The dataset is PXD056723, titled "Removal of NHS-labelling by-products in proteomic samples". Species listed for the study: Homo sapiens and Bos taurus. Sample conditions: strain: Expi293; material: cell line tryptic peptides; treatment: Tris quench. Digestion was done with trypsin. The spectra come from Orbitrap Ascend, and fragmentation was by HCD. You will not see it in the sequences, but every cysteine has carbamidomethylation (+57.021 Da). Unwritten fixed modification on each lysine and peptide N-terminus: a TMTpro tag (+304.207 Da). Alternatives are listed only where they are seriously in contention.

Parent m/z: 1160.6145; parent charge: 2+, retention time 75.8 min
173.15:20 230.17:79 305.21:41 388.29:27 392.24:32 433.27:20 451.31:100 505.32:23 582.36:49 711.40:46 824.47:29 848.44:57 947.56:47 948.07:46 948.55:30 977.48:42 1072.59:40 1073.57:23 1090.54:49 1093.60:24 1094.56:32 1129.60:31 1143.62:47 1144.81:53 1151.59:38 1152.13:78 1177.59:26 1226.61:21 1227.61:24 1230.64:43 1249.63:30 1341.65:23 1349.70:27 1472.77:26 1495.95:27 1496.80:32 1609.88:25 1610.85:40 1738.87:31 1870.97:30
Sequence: SLGGNDELSATFLEMK
Chance of being right: 0.99
Mods: only the fixed ones; Formula: C89[13C]14H168N20[15N]4O33S; Monoisotopic mass: 2319.2277 Da; Explained intensity: 55%; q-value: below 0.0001; Precursor neutral mass: 2319.214 Da
Annotated peaks: tag ion at 305.21, b1 at 392.24, y1 at 451.31, b2 at 505.32, y2 at 582.36, y3 at 711.40, y4 at 824.47, b6 at 848.44, b7 at 977.48, y6 at 1072.59, b8 at 1090.54, y7 at 1143.62, precursor-H2O++ at 1151.59, precursor-NH3++ at 1152.13, b9 at 1177.59, b10-H2O at 1230.64, b11 at 1349.70, y10 at 1472.77, b14 at 1738.87